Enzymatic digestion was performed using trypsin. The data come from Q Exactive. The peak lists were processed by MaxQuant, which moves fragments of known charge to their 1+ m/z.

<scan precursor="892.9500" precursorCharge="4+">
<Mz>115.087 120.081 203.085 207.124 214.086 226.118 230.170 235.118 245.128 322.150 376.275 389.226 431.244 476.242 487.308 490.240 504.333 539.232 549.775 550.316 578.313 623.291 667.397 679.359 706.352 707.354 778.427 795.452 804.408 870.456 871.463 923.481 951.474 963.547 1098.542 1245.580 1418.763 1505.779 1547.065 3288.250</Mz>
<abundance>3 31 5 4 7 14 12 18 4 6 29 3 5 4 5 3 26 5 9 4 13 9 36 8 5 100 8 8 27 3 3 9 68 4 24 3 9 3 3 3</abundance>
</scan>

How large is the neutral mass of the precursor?
Using (m/z − 1.00728) × 4, the mass is 3567.771 Da.

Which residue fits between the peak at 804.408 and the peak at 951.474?
The difference is 147.066, which corresponds to phenylalanine (F), residue mass 147.068.

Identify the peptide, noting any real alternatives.
[TMT6plex]-SNFEPFFM[Oxidation]MIATPAPHSPWTAAPQYQK[TMT6plex] - almost certain, 98%

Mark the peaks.
120.08 imm. F
207.12 PH-CO internal
226.12 PQ internal
230.17 intact tag
235.12 PH internal
245.13 PF internal
322.15 PHS internal
376.28 y1
431.24 b2
487.31 y2-NH3
490.24 PAPHS internal
504.33 y2
539.23 PFFM[Oxidation] internal
550.32 a3
578.31 b3
667.40 y3
679.36 a4
707.35 b4
778.43 y4-NH3
795.45 y4
804.41 b5
870.46 y13 2+
923.48 a6
951.47 b6
963.55 y6
1098.54 b7
1245.58 b8
1418.76 y10
1505.78 y11

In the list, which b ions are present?
b2, b3, b4, b5, b6, b7 and b8.